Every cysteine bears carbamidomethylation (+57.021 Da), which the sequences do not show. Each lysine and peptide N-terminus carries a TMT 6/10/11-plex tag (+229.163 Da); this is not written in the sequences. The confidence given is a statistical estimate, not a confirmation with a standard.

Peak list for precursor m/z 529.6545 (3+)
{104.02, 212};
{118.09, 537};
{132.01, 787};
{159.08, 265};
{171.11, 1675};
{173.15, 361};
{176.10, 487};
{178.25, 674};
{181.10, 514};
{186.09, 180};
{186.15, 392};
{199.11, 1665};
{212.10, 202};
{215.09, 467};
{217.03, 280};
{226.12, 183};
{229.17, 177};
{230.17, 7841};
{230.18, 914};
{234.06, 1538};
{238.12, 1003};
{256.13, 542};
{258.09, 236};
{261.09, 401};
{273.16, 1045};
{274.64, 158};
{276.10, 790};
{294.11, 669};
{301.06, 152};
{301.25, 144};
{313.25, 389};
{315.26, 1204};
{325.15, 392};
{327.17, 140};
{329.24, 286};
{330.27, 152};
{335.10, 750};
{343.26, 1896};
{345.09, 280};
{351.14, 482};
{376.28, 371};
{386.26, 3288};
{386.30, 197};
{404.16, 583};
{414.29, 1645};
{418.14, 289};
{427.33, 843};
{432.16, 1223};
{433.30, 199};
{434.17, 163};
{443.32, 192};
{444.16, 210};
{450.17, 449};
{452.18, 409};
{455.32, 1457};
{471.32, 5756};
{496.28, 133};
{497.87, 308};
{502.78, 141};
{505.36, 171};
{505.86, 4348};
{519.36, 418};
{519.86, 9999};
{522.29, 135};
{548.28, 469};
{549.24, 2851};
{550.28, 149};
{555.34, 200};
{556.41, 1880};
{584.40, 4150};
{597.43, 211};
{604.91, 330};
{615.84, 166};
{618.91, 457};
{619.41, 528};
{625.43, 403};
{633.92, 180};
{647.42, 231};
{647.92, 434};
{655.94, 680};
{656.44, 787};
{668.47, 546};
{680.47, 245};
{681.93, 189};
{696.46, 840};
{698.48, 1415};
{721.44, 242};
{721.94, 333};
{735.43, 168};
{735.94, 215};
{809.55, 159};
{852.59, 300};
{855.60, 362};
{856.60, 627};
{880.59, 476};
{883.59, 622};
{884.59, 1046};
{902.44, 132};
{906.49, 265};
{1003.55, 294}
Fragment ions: no assignments
Shortlist: not identified

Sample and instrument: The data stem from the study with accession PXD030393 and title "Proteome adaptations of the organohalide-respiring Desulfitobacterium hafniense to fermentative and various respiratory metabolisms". Organism(s): Desulfitobacterium hafniense DCB-2. Experimental condition: strain: DCB-2; material: cells; extract: OFF-Gel peptide fraction; fraction: 11. Proteins were digested with trypsin. Fragmentation was carried out by HCD, with Orbitrap Fusion Lumos as the instrument.